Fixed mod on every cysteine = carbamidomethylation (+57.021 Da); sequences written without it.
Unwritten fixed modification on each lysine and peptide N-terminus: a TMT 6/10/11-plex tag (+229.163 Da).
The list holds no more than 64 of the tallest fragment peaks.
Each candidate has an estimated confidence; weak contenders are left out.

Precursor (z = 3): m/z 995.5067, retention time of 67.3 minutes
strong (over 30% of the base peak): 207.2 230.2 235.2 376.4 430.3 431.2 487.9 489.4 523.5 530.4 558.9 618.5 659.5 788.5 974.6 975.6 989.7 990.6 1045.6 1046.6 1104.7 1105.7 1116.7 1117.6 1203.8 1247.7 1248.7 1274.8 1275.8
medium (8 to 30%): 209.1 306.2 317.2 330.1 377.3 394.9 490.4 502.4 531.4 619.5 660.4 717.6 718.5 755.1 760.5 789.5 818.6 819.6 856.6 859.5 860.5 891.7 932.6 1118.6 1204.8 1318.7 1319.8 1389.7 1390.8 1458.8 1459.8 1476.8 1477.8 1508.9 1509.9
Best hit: SNVEEADAAMAASPHAVDGNTVELK (prob. 99%)
Mods: only the fixed ones; Protein match: Heterogeneous nuclear ribonucleoprotein A0 (HNRNPA0, Q13151); Position in protein: 56-80; Species: Homo sapiens
Annotation: 376.4 [y1]; 489.4 [y2]; 618.5 [y3]; 717.6 [y4]; 818.6 [y5]; 932.6 [y6]; 989.7 [y7]; 1104.7 [y8]; 1203.8 [y9]; 1274.8 [y10]; 1508.9 [y12]; 755.1 [y12(2+)]; 317.2 [b1]; 530.4 [b3]; 659.5 [b4]; 788.5 [b5]; 394.9 [b5(2+)]; 859.5 [b6]; 974.6 [b7]; 1045.6 [b8]; 1116.7 [b9]; 1247.7 [b10]; 1318.7 [b11]; 1389.7 [b12]; 1476.8 [b13]; 891.7 [b16(2+)]; 1458.8 [b13-H2O]; 502.4 [a3]; 760.5 [a5]; 377.3 [y1+i]; 490.4 [y2+i]; 531.4 [b3+i]; 619.5 [y3+i]; 660.4 [b4+i]; 789.5 [b5+i]; 819.6 [y5+i]; 860.5 [b6+i]; 975.6 [b7+i]; 990.6 [y7+i]; 1046.6 [b8+i]; 1105.7 [y8+i]; 1117.6 [b9+i]; 1204.8 [y9+i]; 1319.8 [b11+i]; 1459.8 [b13-H2O+i]; 1477.8 [b13+i]

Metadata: Species: Homo sapiens. The protease used was trypsin. MS2 spectra: HCD, acquired on Orbitrap Fusion. Low-resolution MS/MS; allow 0.5 m/z on fragment masses.